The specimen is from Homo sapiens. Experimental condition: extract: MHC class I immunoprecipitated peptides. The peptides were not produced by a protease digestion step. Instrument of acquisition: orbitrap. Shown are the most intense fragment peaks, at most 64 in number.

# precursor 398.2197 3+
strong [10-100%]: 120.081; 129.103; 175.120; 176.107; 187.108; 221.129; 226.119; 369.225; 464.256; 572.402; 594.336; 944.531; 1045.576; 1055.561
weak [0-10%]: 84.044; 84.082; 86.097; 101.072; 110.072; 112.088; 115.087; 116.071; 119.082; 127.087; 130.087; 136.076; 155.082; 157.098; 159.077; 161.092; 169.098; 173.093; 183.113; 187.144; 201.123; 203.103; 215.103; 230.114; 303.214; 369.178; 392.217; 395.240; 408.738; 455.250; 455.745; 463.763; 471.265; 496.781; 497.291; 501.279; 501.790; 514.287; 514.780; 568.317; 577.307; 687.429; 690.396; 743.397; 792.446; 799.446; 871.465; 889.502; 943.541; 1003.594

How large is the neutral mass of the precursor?
1191.637 Da, where the mass equals 3 times (m/z − 1.00728).

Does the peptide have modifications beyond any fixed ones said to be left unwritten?
No, there is none to report.

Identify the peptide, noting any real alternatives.
FTQEDLRKR
Reliability: 0.99
Other possibilities: none

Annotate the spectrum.
m/z 84.044: imm(E-18)
m/z 84.082: imm(K-17)
m/z 86.097: imm(L/I)
m/z 101.072: imm(Q)
m/z 112.088: imm(R-17)
m/z 120.081: imm(F)
m/z 175.120: y1
m/z 221.129: a2
m/z 230.114: int TQ
m/z 303.214: y2
m/z 392.217: prec-18(3+)
m/z 408.738: y6(2+)
m/z 463.763: y7-18(2+)
m/z 464.256: y7-17(2+)
m/z 514.287: y8-18(2+)
m/z 514.780: y8-17(2+)
m/z 572.402: y4
m/z 687.429: y5
m/z 799.446: y6-17
m/z 944.531: y7
m/z 1045.576: y8

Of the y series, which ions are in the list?
y1, y2, y4, y5, y6, y7 and y8.